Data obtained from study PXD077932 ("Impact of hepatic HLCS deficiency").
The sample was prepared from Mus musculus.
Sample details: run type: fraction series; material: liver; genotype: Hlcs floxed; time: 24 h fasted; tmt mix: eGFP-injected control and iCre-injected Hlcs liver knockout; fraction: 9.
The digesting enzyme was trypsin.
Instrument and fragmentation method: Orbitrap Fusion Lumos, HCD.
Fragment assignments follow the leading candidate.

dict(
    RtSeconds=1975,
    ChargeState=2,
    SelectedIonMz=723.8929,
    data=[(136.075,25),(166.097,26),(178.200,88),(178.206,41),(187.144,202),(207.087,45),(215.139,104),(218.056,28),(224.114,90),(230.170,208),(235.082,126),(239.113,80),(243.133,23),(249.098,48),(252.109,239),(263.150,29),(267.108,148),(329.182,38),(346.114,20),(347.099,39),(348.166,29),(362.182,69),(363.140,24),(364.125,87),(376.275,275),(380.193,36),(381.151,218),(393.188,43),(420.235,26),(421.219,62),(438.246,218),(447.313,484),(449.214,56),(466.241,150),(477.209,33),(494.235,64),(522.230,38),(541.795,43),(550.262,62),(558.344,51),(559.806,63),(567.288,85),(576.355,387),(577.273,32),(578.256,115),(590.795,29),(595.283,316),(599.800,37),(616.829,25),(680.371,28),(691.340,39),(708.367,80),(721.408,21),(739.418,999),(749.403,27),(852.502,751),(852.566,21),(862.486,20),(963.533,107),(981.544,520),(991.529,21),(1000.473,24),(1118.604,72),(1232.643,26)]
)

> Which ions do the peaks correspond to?
  376.275 y1 +K(tmt)
  447.313 y2 +A
  576.355 y3 +E
  739.418 y4 +Y
  852.502 y5 +I
  981.544 y6 +E
  1118.604 y7 +H
  559.806 y7^2
  1232.643 y8 +N
  616.829 y8^2
  215.139 b2 +TL
  329.182 b3 +N
  466.241 b4 +H
  595.283 b5 +E
  708.367 b6 +I
  1000.473 b8 +YE
  558.344 y3-H2O
  721.408 y4-H2O
  963.533 y6-H2O
  449.214 b4-NH3
  577.273 b5-H2O
  578.256 b5-NH3
  691.340 b6-NH3
  187.144 a2
  438.246 a4
  567.288 a5
  680.371 a6
  224.114 internal-NH-CO
  239.113 internal-HE-CO
  243.133 internal-EI
  249.098 internal-HE-H2O
  252.109 internal-NH
  267.108 internal-HE
  362.182 internal-HEI-H2O
  363.140 internal-NHE-H2O
  380.193 internal-HEI
  381.151 internal-NHE
  494.235 internal-LNHE
  136.075 immonium Y
  230.170 tag ion

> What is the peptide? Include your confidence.
TLNHEIYEAK(tmt) (0.99)

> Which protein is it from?
Amine oxidase [flavin-containing] B (Maob, Q8BW75), residues 249 to 258.